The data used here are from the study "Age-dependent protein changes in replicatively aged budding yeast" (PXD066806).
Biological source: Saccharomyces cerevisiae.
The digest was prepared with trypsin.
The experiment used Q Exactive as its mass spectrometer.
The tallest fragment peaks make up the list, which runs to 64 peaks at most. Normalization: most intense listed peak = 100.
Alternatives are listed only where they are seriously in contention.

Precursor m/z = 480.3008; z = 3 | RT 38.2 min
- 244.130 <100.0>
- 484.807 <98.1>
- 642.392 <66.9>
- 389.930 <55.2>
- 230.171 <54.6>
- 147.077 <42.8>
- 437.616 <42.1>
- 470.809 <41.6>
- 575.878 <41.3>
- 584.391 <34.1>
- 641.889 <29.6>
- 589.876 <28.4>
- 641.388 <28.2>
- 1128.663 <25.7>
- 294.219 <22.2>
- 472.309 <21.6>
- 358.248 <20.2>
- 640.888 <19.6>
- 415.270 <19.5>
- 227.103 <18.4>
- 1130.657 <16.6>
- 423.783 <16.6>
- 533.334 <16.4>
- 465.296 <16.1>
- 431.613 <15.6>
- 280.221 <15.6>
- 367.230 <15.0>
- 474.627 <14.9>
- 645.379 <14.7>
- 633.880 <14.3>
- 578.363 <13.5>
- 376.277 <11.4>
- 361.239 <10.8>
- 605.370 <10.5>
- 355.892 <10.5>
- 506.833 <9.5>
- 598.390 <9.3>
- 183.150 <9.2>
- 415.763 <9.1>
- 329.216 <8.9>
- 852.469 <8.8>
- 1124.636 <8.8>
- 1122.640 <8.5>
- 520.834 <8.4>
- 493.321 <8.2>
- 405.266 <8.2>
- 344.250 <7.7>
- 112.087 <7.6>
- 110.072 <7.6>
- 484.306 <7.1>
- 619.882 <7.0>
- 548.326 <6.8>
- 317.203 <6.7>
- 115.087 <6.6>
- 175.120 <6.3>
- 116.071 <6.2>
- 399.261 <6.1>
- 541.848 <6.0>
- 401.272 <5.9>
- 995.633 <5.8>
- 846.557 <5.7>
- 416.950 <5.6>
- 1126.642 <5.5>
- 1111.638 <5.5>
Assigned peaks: 112.087: imm(R-NH3); 147.077: y1; 227.103: y2-NH3; 230.171: cleaved tag; 244.130: y2; 294.219: b1^2; 358.248: b2^2; 415.270: b3^2; 474.627: prec-NH3^3; 484.807: b4-NH3^2; 493.321: b4^2; 533.334: b5-NH3^2; 541.848: b5^2; 589.876: b6-NH3^2; 598.390: b6^2; 852.469: y7
Top hit: [TMT6plex]-K[TMT6plex]QNRPLPQ - confident, 99%
Modifications: a TMT 6/10/11-plex tag on the N-terminus and a TMT 6/10/11-plex tag on K1 | Chemical formula: C58[13C]8H113N17[15N]2O16 | Theoretical neutral mass: 1437.8822 Da | Error: -1.1 ppm | Explained intensity: 38% | Bond coverage: 7 of 7 | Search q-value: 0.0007 | Protein: Large ribosomal subunit protein eL39 (RPL39, P04650) | Location: 18-25 | Precursor neutral mass: 1437.881 Da